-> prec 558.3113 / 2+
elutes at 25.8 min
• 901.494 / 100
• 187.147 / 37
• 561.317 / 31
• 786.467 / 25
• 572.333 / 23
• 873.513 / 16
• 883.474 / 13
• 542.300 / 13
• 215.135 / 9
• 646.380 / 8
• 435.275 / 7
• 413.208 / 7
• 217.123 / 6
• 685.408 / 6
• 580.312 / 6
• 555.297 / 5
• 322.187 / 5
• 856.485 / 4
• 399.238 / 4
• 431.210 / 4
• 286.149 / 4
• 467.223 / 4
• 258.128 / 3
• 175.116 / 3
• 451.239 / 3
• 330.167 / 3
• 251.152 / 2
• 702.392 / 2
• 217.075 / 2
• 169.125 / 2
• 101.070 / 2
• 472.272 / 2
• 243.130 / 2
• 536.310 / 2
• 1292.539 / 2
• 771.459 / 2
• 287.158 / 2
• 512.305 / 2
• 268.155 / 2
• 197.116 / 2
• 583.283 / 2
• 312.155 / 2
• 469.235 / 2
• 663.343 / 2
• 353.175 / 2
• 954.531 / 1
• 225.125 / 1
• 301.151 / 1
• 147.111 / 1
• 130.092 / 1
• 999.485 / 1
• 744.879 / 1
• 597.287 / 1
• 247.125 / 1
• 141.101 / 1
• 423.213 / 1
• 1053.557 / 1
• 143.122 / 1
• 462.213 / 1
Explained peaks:
y1+ 175.116
y2+ 322.187
y3+ 435.275
y4+ 572.333
y5+ 685.408
y6+ 786.467
y7+ 901.494
b2+ 215.135
b3+ 330.167
b4+ 431.210
y4-NH3+ 555.297
y7-H2O+ 883.474
b3-H2O+ 312.155
b4-H2O+ 413.208
b6-H2O+ 663.343
a2+ 187.147
internal IH 251.152
internal DTIH 467.223
First choice: TIDTIHLFR
Confidence: 99%
Modified residues: none; Formula: C51H82N14O14; Mass error: -4.9 ppm; Share of listed intensity explained: 64%; Bond coverage: 7 of 8

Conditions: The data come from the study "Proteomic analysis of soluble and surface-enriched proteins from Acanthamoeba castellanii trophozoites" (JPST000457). The digestion used trypsin.